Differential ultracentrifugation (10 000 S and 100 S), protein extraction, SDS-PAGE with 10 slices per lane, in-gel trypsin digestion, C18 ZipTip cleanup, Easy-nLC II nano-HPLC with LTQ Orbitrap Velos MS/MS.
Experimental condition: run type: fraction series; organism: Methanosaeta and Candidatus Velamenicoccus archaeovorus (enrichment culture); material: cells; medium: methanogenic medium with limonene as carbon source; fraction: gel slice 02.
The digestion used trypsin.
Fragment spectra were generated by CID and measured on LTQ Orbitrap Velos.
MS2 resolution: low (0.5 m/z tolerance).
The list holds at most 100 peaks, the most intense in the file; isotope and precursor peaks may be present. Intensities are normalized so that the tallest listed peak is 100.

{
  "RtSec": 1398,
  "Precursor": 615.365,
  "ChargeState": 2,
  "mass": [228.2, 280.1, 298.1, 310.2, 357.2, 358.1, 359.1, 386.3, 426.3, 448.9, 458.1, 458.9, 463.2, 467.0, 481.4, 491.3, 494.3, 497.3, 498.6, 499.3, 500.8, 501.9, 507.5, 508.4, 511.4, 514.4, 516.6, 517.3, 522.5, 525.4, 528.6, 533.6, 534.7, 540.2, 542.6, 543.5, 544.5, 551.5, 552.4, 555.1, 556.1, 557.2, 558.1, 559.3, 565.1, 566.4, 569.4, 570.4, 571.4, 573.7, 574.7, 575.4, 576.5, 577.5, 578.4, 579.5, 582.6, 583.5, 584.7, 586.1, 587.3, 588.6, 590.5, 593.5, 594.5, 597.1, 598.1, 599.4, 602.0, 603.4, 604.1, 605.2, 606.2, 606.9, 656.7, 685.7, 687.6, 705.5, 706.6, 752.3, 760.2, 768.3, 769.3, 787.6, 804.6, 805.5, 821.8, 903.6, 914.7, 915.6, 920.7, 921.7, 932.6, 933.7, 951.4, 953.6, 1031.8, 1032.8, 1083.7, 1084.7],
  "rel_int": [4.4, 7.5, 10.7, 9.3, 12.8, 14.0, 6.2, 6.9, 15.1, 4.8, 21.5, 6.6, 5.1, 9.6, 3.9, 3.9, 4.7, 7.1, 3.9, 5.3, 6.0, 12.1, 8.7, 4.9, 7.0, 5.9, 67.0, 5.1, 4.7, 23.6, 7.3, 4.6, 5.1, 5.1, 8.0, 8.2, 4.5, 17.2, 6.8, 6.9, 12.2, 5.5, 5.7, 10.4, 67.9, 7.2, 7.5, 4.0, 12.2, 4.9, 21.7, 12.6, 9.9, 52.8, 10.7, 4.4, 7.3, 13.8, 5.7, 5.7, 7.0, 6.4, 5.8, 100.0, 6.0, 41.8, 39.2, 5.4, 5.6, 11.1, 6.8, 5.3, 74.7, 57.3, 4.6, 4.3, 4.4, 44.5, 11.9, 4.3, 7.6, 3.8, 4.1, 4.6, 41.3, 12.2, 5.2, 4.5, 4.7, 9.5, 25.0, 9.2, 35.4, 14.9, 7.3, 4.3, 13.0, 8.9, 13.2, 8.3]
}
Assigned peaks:
m/z 606.2: precursor-H2O²⁺
m/z 565.1: y10²⁺
m/z 516.6: y9²⁺
m/z 577.5: y5
m/z 705.5: y6
m/z 804.6: y7
m/z 932.6: y8
m/z 920.7: b9
m/z 525.4: b5
m/z 426.3: b4
m/z 933.7: y8 M+1
m/z 1083.7: b10
m/z 1031.8: y9
m/z 805.5: y7 M+1
m/z 706.6: y6 M+1
m/z 298.1: b3
m/z 578.4: y5 M+1
m/z 467.0: y8²⁺
m/z 915.6: y8-NH3
m/z 310.2: y2
m/z 921.7: b9 M+1
m/z 1032.8: y9 M+1
m/z 1084.7: b10 M+1
m/z 280.1: b3-H2O
m/z 787.6: y7-NH3
m/z 903.6: b9-NH3
Peptide: TPVQVKPGIYK, probability 99%
Cleavages seen: 8 of 10; Measured neutral mass: 1228.715 Da; Residues the ladder does not order: P7-I9